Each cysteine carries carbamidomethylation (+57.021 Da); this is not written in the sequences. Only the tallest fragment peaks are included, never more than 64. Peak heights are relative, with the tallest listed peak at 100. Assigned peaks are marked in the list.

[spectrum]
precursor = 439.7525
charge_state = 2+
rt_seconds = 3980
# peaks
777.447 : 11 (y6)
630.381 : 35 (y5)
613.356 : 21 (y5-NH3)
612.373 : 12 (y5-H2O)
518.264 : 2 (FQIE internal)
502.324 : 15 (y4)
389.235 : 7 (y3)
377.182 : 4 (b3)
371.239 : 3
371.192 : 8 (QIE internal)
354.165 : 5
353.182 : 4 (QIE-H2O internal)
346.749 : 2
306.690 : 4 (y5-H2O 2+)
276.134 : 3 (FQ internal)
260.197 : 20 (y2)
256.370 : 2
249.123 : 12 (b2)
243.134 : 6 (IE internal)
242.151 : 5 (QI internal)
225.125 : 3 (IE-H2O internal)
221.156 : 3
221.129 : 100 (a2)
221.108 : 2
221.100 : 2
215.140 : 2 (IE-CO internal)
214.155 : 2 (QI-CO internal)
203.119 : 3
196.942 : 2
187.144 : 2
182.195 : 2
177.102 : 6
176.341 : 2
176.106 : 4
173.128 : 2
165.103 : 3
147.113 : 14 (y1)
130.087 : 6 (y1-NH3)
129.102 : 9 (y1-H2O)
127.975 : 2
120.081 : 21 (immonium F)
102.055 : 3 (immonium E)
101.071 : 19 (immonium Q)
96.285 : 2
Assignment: TFQIEIK
Estimated confidence: 99%
PTMs: none
Elemental formula: C41H67N9O12
Mass error: -0.5 ppm
Share of listed intensity explained: 88%
Bonds covered: 6 of 6
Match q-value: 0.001
Taxon: Ramazzottius varieornatus
Observed mass: 877.490 Da

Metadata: The study's record names Ramazzottius varieornatus and Hypsibius exemplaris. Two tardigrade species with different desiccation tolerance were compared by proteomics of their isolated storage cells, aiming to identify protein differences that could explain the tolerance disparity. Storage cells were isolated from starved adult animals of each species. The sample: material: storage cells; treatment: starved 48 h. Proteins were subjected to digestion with trypsin. Run on Orbitrap Exploris 480, fragmented with HCD.